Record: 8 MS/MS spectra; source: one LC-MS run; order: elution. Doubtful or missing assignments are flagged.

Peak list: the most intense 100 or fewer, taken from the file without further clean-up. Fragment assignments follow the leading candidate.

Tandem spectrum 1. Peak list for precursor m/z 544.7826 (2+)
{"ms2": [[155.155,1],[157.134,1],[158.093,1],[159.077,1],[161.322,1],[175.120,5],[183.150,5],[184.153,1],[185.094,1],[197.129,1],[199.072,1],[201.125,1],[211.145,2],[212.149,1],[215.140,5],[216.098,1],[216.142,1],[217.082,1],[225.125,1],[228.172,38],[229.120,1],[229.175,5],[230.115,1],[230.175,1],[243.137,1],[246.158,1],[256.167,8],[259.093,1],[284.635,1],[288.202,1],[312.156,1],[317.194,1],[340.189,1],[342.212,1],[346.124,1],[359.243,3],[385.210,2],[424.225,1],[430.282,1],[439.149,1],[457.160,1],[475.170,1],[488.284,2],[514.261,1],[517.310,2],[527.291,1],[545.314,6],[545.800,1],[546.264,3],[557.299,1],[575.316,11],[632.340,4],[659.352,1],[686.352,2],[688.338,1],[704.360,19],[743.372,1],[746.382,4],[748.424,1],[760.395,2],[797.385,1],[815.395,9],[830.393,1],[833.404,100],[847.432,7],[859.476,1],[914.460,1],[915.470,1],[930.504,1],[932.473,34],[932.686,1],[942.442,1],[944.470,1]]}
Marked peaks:
mz,ion
158.093,y(1)-NH3
175.120,y(1)
199.072,int ES-H2O
201.125,int VE-CO
215.140,int EL-CO
216.142,int EL-CO isotope
217.082,int ES
225.125,int EL-H2O
228.172,a(2)
229.120,int VE
229.175,a(2) isotope
243.137,int EL
246.158,y(2)
256.167,b(2)
259.093,int EE
342.212,y(3)-NH3
346.124,int EES
359.243,y(3)
385.210,b(3)
475.170,int EESE
488.284,y(4)
575.316,y(5)
686.352,y(6)-H2O
704.360,y(6)
815.395,y(7)-H2O
833.404,y(7)
932.473,y(8)
Possible peptides: {"(+57.02)-VVEESELAR": "85%", "something else": "15%"}
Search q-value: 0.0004
Residues the ladder does not order: none

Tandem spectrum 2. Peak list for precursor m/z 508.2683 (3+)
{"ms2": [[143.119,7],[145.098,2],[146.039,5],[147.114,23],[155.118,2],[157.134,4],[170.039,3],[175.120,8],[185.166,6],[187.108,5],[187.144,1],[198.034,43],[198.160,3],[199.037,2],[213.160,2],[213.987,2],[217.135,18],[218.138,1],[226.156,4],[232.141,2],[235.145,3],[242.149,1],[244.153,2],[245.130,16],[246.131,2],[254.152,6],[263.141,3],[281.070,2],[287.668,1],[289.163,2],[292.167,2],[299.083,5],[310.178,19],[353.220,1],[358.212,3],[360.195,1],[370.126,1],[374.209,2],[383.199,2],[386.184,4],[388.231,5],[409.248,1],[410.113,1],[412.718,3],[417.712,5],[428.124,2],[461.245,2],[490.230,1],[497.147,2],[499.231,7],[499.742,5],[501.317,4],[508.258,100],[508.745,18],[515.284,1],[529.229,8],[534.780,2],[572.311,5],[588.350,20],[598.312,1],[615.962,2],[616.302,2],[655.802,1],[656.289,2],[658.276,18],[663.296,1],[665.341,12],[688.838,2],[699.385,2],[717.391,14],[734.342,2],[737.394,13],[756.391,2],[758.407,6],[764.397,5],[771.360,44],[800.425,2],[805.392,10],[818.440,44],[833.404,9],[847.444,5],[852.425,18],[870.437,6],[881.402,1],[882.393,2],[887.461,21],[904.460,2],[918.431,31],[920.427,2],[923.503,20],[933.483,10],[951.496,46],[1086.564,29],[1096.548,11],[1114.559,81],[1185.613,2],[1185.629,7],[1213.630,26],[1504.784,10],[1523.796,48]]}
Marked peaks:
mz,ion
147.114,y(1)
292.167,y(2)-H2O
310.178,y(2)
383.199,b(6)²⁺
409.248,y(3)
417.712,b(7)-H2O²⁺
461.245,y(7)²⁺
572.311,y(4)
598.312,b(10)-H2O²⁺
758.407,y(6)
852.425,b(7)
904.460,y(7)-NH3
923.503,a(8)
933.483,b(8)-H2O
951.496,b(8)
1086.564,a(9)
1096.548,b(9)-H2O
1114.559,b(9)
1185.629,a(10)
1213.630,b(10)
Possible peptides: {"SRK(+14.02)ESYSVYVYK": "65%", "SRKE(+14.02)SYSVYVYK": "15%", "SR(+14.02)KESYSVYVYK": "5%"}

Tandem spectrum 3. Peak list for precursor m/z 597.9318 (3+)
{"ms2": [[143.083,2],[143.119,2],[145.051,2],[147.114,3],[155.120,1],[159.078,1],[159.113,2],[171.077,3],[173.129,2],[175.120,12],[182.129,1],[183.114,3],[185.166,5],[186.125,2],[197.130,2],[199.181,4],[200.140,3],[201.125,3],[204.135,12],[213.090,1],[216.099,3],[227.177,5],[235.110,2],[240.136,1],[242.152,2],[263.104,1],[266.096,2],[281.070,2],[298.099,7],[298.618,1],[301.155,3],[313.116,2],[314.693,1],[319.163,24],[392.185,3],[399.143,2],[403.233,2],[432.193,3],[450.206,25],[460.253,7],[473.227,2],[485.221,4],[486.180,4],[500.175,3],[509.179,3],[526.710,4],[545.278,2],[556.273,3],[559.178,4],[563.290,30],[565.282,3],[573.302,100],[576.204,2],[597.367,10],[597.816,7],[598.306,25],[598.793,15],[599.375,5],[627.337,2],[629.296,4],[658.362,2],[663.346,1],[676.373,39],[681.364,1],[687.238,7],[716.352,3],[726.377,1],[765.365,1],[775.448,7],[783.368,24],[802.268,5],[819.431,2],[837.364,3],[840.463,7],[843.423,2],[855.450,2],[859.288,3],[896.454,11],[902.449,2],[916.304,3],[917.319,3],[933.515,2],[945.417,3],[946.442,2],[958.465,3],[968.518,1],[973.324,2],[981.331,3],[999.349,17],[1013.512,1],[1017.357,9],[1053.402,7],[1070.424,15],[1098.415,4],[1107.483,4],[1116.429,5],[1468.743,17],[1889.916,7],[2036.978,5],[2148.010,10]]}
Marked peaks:
mz,ion
147.114,y(1)
186.125,y(2)-H2O
204.135,y(2)
216.099,int GGT
298.099,b(2)
301.155,y(3)-H2O
319.163,y(3)
399.143,b(3)
432.193,y(4)-H2O
450.206,y(4)
500.175,b(9)-H2O²⁺
509.179,b(9)²⁺
545.278,y(5)-H2O
559.178,b(4)
563.290,y(5)
658.362,y(6)-H2O
676.373,y(6)
687.238,b(5)
775.448,y(7)
802.268,b(6)
859.288,b(7)
916.304,b(8)
933.515,y(9)
999.349,b(9)-H2O
1017.357,b(9)
1098.415,b(10)-H2O
1116.429,b(10)
Possible peptides: {"C(+57.02)HTC(+57.02)QN(+0.98)GGTVILMDGK": "99%"}
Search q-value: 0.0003
Residues the ladder does not order: C1-H2

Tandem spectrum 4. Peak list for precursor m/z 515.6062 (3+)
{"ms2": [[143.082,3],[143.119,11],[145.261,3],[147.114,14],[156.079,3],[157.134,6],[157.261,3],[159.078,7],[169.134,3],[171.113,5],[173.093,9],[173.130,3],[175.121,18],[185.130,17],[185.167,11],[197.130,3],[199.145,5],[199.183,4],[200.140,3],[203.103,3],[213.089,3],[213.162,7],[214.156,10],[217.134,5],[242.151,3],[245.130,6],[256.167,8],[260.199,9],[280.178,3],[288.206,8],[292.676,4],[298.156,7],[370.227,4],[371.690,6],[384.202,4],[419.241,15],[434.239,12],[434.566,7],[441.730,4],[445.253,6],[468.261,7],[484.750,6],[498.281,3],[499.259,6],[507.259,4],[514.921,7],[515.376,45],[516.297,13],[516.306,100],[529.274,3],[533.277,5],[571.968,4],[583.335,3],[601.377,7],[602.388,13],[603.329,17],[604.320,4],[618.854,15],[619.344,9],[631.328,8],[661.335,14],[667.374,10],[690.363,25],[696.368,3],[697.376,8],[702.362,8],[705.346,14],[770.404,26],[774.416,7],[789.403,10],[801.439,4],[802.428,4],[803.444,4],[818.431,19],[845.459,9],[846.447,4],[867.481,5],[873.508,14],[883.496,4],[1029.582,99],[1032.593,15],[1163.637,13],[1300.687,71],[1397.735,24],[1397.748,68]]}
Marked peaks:
mz,ion
175.121,y(1)
217.134,a(2)
245.130,b(2)
371.690,b(6)²⁺
419.241,y(3)
498.281,y(4)-H2O
603.329,y(5)
690.363,y(6)
803.444,y(7)
1163.637,y(10)
1300.687,y(11)
1397.735,y(12)
Possible peptides: {"FPHK(+14.02)AM(+15.99)ISSPPFR": "85%", "something else": "15%"}
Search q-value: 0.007
Residues the ladder does not order: K4-M6, S9-P10, P11-F12

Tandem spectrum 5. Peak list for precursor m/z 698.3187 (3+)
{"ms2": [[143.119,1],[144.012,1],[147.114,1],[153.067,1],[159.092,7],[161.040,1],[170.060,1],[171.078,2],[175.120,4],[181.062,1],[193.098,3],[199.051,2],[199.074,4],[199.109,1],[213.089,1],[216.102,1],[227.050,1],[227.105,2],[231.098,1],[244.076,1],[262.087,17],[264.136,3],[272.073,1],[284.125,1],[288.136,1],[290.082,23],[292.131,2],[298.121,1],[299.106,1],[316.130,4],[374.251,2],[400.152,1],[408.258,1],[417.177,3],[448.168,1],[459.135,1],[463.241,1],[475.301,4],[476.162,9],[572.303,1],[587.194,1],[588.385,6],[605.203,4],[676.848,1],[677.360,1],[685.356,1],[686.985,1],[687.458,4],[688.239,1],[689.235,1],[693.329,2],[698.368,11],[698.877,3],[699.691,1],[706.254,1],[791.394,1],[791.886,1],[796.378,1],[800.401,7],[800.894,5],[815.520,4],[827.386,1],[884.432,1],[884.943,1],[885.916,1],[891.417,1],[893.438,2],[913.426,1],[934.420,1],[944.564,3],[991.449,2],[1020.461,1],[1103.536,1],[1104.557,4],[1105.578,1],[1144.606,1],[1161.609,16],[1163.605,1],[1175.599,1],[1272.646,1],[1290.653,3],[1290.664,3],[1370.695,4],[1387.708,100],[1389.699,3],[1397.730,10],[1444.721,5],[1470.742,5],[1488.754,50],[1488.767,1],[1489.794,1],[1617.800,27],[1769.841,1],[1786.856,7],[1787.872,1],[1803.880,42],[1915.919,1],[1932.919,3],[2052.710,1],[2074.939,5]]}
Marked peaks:
mz,ion
159.092,imm. W
175.120,y(1)
199.109,int TP
213.089,int ET-H2O
227.105,int PE
231.098,int ET
262.087,a(2)
272.073,b(2)-H2O
284.125,int PEG
288.136,int EW-CO
290.082,b(2)
298.121,int EW-H2O
316.130,int EW
374.251,y(3)
408.258,y(7)²⁺
417.177,int WET
448.168,a(3)
475.301,y(4)
476.162,b(3)
572.303,y(10)-H2O²⁺
587.194,b(4)-H2O
588.385,y(5)
605.203,b(4)
685.356,y(12)-H2O²⁺
687.458,y(6)
688.239,b(5)-H2O
706.254,b(5)
800.401,y(14)-H2O²⁺
815.520,y(7)
893.438,y(15)-H2O²⁺
944.564,y(8)
1161.609,y(10)
1272.646,y(11)-H2O
1290.653,y(11)
1387.708,y(12)
1470.742,y(13)-H2O
1488.754,y(13)
1617.800,y(14)
1786.856,y(15)-NH3
1787.872,y(15)-NH3 isotope
1803.880,y(15)
1932.919,y(16)
Possible peptides: {"C(+57.02)EWETPEGC(+57.02)EQVLTGK(+14.02)R": "90%"}
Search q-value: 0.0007
Residues the ladder does not order: G8-C9, G15-K16

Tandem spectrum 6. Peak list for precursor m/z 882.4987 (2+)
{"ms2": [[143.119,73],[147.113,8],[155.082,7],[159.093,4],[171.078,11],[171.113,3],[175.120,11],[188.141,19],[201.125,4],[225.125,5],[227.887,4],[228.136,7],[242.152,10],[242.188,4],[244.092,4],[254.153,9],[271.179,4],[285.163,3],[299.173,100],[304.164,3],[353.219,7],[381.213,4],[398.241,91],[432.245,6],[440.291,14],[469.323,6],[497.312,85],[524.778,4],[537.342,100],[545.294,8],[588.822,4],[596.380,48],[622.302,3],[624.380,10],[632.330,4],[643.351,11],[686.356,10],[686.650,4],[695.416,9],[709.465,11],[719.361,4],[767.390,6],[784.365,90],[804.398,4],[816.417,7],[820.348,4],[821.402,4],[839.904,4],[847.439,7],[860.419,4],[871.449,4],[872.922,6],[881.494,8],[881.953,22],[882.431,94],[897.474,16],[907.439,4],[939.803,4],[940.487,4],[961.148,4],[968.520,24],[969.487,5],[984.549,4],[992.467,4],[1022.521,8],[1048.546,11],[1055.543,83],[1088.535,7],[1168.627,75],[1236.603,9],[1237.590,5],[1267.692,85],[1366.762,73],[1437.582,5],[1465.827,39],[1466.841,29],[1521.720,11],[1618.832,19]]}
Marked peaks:
mz,ion
143.119,a(1)
147.113,y(1)
171.113,b(1)
201.125,int LS
228.136,int QV
271.179,a(2)
299.173,b(2)
381.213,b(3)-NH3
398.241,b(3)
440.291,y(4)
497.312,b(4)
537.342,y(5)
596.380,b(5)
624.380,y(6)
695.416,y(7)
709.465,b(6)
897.474,y(9)
968.520,y(10)
1055.543,y(11)
1168.627,y(12)
1267.692,y(13)
1366.762,y(14)
1465.827,y(15)
1466.841,y(15) isotope
Possible peptides: {"(+57.02)-IQVVVLSASDASPPPVK": "90%"}
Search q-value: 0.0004
Residues the ladder does not order: S9-D10, P14-V16

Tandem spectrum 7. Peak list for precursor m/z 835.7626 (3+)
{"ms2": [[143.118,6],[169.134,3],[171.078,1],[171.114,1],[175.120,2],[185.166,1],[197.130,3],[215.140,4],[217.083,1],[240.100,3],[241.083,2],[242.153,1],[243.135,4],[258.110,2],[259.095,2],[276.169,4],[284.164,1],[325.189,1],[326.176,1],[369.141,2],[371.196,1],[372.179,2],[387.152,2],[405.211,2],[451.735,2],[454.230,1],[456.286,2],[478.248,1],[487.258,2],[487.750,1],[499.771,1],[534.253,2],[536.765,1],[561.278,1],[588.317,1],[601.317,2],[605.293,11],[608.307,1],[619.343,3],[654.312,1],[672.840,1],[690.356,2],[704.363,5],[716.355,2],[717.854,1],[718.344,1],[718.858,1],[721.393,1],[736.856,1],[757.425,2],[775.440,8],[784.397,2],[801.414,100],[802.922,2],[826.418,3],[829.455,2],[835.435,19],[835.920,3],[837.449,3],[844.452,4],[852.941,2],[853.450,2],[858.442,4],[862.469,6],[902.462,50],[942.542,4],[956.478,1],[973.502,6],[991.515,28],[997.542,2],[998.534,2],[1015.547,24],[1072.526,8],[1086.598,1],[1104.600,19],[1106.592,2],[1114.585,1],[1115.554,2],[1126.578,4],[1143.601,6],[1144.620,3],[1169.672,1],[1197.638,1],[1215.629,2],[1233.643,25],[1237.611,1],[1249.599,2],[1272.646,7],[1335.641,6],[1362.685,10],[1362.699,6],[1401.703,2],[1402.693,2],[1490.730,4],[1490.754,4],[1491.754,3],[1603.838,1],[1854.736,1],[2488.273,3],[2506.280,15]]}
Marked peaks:
mz,ion
143.118,imm. K(ac)
169.134,int PV-CO
171.114,int VA
175.120,y(1)
197.130,int PV
215.140,a(2)
217.083,int SE
240.100,int EQ-H2O
241.083,int EE-H2O
242.153,int QL
243.135,b(2)
258.110,int EQ
259.095,int EE
276.169,y(2)
369.141,int EEQ-H2O
371.196,int EQL
372.179,int ELE
387.152,int EEQ
405.211,y(3)
451.735,y(8)²⁺
487.258,b(8)-H2O²⁺
487.750,b(8)-NH3²⁺
534.253,y(4)
605.293,y(5)
672.840,b(11)-H2O²⁺
704.363,y(6)
757.425,b(6)-H2O
775.440,b(6)
801.414,y(7)
844.452,b(7)-H2O
852.941,b(14)²⁺
853.450,b(14)²⁺ isotope
862.469,b(7)
902.462,y(8)
973.502,b(8)-H2O
991.515,b(8)
997.542,y(9)-H2O
1015.547,y(9)
1086.598,b(9)-H2O
1104.600,b(9)
1115.554,b(19)²⁺
1126.578,y(10)-NH3
1143.601,y(10)
1215.629,b(10)-H2O
1233.643,b(10)
1272.646,y(11)
1362.685,b(11)
1401.703,y(12)
1490.730,b(12)
1603.838,b(13)
Possible peptides: {"ELKAYK(+42.01)SELEEQLTPVAEETR": "85%", "ELK(+42.01)AYKSELEEQLTPVAEETR": "5%"}
Residues the ladder does not order: E1-L2, K3-K6

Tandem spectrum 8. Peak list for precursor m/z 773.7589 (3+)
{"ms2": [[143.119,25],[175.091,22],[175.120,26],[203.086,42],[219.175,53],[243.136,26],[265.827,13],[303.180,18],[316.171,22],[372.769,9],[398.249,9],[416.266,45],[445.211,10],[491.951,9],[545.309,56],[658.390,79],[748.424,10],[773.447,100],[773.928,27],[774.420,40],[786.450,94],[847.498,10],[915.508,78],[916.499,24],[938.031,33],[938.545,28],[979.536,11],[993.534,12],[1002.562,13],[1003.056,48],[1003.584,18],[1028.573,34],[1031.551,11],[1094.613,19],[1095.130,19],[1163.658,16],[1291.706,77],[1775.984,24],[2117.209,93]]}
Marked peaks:
mz,ion
175.091,a(2)
175.120,y(1)
203.086,b(2)
243.136,int LE
303.180,y(2)
316.171,b(3)
416.266,y(3)
445.211,b(4)
545.309,y(4)
658.390,y(5)
786.450,y(6)
915.508,y(7)
938.031,y(15)²⁺
993.534,y(16)-H2O²⁺
1002.562,y(16)²⁺
1028.573,y(8)
1031.551,b(9)-H2O
1094.613,y(18)²⁺
1291.706,b(11)
1775.984,y(14)
2117.209,y(17)
Possible peptides: {"MALEVYK(+14.02)LSLEIEQLELQR": "75%", "MALEVYKLSLE(+14.02)IEQLELQR": "5%", "something else": "20%"}

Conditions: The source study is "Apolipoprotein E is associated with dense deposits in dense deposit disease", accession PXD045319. The sample derives from Homo sapiens. Sample conditions: material: laser-microdissected glomeruli (FFPE kidney biopsy); clinical group: dense deposit disease. Enzyme used for proteolysis: trypsin.